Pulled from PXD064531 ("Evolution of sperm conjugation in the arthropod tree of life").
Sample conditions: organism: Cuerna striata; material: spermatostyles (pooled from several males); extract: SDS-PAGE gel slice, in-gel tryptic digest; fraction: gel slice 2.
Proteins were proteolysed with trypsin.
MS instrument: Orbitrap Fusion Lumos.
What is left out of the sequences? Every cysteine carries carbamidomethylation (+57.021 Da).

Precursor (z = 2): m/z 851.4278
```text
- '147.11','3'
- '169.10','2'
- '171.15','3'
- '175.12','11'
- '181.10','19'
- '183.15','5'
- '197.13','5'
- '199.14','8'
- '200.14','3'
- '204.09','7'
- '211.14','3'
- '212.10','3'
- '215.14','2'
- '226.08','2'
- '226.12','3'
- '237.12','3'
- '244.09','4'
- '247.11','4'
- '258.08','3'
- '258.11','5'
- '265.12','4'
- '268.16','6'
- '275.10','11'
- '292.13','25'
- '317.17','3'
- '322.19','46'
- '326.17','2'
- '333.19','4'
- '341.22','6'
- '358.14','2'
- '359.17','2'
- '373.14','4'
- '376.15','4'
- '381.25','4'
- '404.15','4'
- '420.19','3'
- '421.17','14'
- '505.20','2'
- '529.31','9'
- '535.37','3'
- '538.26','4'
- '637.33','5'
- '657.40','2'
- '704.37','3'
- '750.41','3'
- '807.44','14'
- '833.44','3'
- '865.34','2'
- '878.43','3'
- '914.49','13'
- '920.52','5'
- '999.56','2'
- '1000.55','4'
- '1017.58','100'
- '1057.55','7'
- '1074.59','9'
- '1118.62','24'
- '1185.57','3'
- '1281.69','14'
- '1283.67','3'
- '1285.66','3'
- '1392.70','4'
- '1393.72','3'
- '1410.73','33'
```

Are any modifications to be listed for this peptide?
No reportable modification.

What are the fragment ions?
ion	m/z
y1+	175.12
int. PL-CO	183.15
int. PL	211.14
int. YT-CO	237.12
int. YT-H2O	247.11
int. QE	258.11
int. YT	265.12
int. PLG	268.16
b2-NH3+	275.10
b2+	292.13
y2+	322.19
int. PLGL	381.25
b3-NH3+	404.15
y3-NH3+	420.19
b3+	421.17
y4+	538.26
y5+	637.33
y6+	750.41
y7+	807.44
y8+	920.52
y9-H2O+	999.56
y9-NH3+	1000.55
y9+	1017.58
y10+	1118.62
y11+	1281.69
y12-H2O+	1392.70
y12+	1410.73

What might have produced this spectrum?
YQEYTPLGLVTDFR (prob. 0.99)